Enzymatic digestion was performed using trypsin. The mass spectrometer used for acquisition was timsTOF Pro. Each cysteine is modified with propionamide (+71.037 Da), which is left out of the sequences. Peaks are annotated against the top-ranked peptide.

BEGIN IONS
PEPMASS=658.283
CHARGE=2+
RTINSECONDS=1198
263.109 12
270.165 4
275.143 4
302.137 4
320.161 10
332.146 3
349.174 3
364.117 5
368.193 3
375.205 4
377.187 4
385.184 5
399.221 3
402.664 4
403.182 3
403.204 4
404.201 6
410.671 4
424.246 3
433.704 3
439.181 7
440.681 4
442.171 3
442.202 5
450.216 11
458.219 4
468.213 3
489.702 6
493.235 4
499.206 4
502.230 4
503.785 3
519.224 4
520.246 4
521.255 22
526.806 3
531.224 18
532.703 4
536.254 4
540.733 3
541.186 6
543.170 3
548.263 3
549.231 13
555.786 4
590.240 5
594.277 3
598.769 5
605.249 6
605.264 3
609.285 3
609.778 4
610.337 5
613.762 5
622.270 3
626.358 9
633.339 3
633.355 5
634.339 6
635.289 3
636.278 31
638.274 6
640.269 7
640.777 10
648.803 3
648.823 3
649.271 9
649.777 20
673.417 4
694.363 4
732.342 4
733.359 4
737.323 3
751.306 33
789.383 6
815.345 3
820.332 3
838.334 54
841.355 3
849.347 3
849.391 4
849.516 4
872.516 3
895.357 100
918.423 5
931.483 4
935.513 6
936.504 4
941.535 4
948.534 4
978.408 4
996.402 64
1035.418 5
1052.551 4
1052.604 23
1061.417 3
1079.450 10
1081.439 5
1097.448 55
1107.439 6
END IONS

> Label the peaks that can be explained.
895.36 y8; 996.40 y9; 1097.45 y10; 838.33 y7; 751.31 y6; 636.28 y5; 521.26 y4; 649.78 parent-NH3++; 549.23 y10++; 450.22 y3; 320.16 b3; 1079.45 y10-H2O; 649.27 parent-H2O++; 439.18 y8-H2O++; 489.70 y9-H2O++; 613.76 y11-H2O++; 403.20 b4-H2O; 410.67 y7-H2O++; 978.41 y9-H2O; 820.33 y7-H2O

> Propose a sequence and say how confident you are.
* AFTTGSDDATCR - 0.99